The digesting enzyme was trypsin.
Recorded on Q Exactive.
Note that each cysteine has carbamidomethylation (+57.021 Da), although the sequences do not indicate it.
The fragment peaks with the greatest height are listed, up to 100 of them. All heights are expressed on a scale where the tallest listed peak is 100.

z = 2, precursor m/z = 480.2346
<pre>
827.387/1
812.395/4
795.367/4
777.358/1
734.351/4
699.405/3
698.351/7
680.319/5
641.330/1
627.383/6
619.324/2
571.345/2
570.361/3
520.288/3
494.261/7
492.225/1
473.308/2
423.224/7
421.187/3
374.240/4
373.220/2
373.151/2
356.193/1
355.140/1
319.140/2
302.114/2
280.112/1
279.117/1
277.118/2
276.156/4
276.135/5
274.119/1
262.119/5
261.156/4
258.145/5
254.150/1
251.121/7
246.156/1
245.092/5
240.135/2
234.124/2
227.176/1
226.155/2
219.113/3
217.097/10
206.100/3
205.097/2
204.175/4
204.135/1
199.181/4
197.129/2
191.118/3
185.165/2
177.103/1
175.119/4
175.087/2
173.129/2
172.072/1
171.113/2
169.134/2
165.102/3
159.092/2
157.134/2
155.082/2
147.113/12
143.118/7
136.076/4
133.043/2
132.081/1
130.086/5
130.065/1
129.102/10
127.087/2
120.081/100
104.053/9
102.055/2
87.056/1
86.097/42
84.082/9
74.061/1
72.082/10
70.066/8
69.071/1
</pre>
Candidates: {"FNGFAFEK": "99%"}
PTMs: none; Molecular formula: C47H62N10O12; Calculated monoisotopic mass: 958.4549 Da; Precursor error: -0.2 ppm; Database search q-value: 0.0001; Measured neutral mass: 958.455 Da; Residues the ladder does not order: none
Fragment annotation: 84.082 (imm. K-NH3); 87.056 (imm. N); 102.055 (imm. E); 120.081 (imm. F); 129.102 (y1-H2O); 130.086 (y1-NH3); 147.113 (y1); 172.072 (int(NG)); 177.103 (int(GF-CO)); 191.118 (int(FA-CO)); 205.097 (int(GF)); 219.113 (int(FA)); 234.124 (a2); 245.092 (b2-NH3); 258.145 (y2-H2O); 262.119 (b2); 276.135 (int(GFA)); 276.156 (y2); 277.118 (int(FE)); 302.114 (b3-NH3); 319.140 (b3); 423.224 (y3); 494.261 (y4); 641.330 (y5); 698.351 (y6); 795.367 (y7-NH3); 812.395 (y7)